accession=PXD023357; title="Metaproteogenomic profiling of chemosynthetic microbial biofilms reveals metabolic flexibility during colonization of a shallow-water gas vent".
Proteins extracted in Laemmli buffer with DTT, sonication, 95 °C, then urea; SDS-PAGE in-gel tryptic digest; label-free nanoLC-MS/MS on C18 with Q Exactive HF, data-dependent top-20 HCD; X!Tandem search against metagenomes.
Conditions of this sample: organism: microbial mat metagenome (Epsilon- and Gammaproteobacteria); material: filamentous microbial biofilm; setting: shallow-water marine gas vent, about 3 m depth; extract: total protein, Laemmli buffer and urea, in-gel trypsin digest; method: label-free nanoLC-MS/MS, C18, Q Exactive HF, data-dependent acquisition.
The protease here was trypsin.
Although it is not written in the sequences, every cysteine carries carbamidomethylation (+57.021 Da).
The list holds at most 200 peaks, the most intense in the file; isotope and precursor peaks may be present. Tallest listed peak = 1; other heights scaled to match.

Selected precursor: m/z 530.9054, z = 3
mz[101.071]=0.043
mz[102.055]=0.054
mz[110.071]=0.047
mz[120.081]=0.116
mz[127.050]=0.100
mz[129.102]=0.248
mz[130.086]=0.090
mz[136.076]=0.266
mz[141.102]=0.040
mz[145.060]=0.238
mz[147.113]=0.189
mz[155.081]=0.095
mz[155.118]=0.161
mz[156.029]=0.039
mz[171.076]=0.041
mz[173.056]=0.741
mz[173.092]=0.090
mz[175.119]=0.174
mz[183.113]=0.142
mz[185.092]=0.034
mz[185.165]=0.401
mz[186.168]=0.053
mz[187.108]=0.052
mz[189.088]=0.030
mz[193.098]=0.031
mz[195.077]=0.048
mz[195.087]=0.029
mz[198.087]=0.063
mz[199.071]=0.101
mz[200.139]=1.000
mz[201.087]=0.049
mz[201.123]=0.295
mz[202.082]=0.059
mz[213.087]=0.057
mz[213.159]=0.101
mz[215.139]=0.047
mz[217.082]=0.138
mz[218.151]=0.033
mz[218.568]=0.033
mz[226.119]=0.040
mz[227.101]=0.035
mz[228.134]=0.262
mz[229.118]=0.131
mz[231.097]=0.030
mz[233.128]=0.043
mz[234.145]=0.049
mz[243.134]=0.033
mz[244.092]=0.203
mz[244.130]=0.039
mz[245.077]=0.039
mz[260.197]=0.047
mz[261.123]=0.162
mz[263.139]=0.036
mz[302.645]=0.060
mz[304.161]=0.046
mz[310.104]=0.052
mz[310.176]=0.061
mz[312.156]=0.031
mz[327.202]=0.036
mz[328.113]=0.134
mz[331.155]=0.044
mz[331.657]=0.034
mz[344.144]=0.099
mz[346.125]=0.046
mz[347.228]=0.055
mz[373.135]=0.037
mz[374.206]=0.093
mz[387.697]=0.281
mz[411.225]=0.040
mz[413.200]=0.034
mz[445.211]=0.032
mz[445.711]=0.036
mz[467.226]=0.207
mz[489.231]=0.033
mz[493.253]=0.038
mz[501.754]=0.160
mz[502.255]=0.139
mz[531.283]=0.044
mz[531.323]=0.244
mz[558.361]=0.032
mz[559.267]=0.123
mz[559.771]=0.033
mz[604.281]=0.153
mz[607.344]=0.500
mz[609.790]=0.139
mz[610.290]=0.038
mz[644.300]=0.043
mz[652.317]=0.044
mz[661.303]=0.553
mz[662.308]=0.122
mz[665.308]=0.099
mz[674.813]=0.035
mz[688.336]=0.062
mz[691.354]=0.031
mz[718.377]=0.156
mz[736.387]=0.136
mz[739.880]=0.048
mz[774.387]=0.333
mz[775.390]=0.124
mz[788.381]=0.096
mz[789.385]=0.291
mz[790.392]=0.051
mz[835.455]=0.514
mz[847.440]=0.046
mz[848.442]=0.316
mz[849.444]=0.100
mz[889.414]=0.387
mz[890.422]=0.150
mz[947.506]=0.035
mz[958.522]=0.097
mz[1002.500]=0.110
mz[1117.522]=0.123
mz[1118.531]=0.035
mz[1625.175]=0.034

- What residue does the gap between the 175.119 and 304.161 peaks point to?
  With a residue mass of 129.043, glutamate (E) matches the gap of 129.042.

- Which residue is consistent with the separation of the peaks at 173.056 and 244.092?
  gap=71.036; residue=alanine (A); residue mass=71.037

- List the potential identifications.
  DGAETDLDLGHYER, 90%; else DGAETDLDIGHYER, 5%
Mass alone cannot separate the I and L versions.

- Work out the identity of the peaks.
    173.06 b(2)
  661.30 y(5)
  889.41 y(7)
  774.39 y(6)
  387.70 y(6)++
  136.08 imm Y
  145.06 a(2)
  467.23 y(3)
  244.09 b(3)
  175.12 y(1)
  501.75 y(8)++
  604.28 y(4)
  890.42 y(7) M+1
  502.26 y(8)++ M+1
  609.79 y(10)++
  328.11 internal ETD-H2O
  775.39 y(6) M+1
  559.27 y(9)++
  1117.52 y(9)
  662.31 y(5) M+1
  1002.50 y(8)
  344.14 internal DLD
  665.31 y(11)-H2O++
  302.65 y(4)++
  102.06 imm E
  110.07 imm H
  304.16 y(2)
  346.13 internal ETD
  331.16 y(5)++
  610.29 y(10)++ M+1
  373.14 b(4)
  445.71 y(7)++ M+1
  1118.53 y(9) M+1
  331.66 y(5)++ M+1
  559.77 y(9)++ M+1
  445.21 y(7)++
Probably mixed in: NIVEPYISK, 2+, precursor 531.80. Ions: y(1) 147.11, b(2) 228.13, y(2) 234.15, b(3) 327.20, y(3) 347.23, y(5) 607.34, y(6) 736.39, y(7) 835.46